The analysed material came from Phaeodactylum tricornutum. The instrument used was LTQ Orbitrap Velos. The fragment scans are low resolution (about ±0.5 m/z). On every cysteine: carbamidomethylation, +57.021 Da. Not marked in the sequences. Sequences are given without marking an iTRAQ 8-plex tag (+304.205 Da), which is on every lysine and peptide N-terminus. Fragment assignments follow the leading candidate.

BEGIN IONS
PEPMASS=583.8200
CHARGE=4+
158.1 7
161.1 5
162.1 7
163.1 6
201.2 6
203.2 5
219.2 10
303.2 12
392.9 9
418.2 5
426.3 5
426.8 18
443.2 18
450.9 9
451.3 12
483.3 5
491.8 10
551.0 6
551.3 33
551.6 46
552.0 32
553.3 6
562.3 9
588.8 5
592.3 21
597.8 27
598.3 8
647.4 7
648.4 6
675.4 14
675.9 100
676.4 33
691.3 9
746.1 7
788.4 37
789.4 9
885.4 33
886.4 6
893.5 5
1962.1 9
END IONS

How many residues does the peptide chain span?
Residues: 12.

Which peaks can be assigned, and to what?
451.3 [y1 +K] | 788.4 [y4 +AEH] | 885.4 [y5 +P] | 443.2 [y5++] | 491.8 [y6++ +P] | 426.3 [b2++ +KL] | 647.4 [b5++ +Y(+79.97)AE] | 675.9 [b6++ +G] | 789.4 [y4 13C] | 886.4 [y5 13C]

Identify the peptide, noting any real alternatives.
KLY(+79.97)AEGPPAEHK
Estimated probability: 99%

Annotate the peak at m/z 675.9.
m/z 675.9 is assigned as b6++, that is, the first 6 residues (KLYAEG), charge 2+.

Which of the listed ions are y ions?
y1, y4, y5 and y6.